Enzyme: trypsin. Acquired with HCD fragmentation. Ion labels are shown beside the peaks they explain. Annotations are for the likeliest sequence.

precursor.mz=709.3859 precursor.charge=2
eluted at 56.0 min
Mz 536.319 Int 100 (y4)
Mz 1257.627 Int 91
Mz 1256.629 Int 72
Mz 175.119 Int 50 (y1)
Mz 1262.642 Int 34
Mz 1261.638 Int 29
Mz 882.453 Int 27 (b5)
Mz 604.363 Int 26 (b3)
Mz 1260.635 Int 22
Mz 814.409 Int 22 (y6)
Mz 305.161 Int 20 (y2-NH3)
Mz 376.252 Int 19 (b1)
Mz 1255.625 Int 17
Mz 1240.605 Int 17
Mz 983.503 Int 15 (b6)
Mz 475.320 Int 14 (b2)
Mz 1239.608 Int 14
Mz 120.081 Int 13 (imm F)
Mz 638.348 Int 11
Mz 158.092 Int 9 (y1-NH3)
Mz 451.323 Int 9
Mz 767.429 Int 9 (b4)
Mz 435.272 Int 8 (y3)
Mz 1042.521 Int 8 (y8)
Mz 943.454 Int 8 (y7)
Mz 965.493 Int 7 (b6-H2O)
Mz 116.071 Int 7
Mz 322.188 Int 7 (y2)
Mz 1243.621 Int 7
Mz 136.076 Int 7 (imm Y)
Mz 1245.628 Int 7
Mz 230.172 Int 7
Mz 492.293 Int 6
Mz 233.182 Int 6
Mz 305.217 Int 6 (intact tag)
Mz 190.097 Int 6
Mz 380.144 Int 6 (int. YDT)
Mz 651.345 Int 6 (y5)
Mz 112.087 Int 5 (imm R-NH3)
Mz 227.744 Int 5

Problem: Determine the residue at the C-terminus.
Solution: Arginine (R).

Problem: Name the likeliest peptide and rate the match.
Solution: (tmtpro)-AVEYDTLFR - 0.99

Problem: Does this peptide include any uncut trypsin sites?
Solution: Zero missed sites.

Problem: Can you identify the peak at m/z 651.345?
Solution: m/z 651.345 is due to y5, that is, the last 5 residues (DTLFR), charge 1+.

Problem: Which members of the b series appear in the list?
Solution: b1, b2, b3, b4, b5 and b6.

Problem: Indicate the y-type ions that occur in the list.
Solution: y1, y2, y3, y4, y5, y6, y7 and y8.